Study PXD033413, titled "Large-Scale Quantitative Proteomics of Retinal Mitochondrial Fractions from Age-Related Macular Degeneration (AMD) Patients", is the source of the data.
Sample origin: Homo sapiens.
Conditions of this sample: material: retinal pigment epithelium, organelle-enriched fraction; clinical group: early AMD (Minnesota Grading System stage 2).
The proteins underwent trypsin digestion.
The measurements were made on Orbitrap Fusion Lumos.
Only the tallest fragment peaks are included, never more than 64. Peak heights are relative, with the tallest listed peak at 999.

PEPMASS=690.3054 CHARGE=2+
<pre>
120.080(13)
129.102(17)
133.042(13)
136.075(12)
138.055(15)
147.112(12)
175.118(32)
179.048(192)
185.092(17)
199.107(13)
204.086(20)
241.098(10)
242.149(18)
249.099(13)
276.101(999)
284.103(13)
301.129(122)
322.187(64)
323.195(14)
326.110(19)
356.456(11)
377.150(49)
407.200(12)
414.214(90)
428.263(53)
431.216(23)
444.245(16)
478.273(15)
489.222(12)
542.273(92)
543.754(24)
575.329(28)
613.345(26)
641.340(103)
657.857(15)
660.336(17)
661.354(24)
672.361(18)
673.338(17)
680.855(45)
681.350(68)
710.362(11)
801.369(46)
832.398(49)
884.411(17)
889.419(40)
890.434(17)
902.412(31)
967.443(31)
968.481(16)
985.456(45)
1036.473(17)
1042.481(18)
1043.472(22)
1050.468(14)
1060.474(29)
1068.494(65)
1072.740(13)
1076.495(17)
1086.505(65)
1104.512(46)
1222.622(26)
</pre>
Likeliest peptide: YHIQVC[+57.0215]TTTPC[+57.0215]
Conf.: secure
Alternative assignments: none in contention
Modified residues: carbamidomethylation on C6 and carbamidomethylation on C11 | Chemical formula: C58H90N16O19S2 | Calculated monoisotopic mass: 1378.6010 Da | Precursor mass error: -3.4 ppm | Share of listed intensity explained: 67% | Backbone bonds with an ion: 9 of 10 | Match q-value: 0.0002
Matched peaks:
276.10 y2
179.05 y1
301.13 b2
641.34 b5
542.27 b4
414.21 b3
1086.51 b9-H2O
377.15 y3
801.37 b6
1104.51 b9
985.46 b8-H2O
902.41 b7
613.35 a5
543.75 b9-H2O^2
242.15 int. IQ
884.41 b7-H2O
478.27 int. HIQV
133.04 imm(C(cam))
199.11 int. TP
136.08 imm(Y)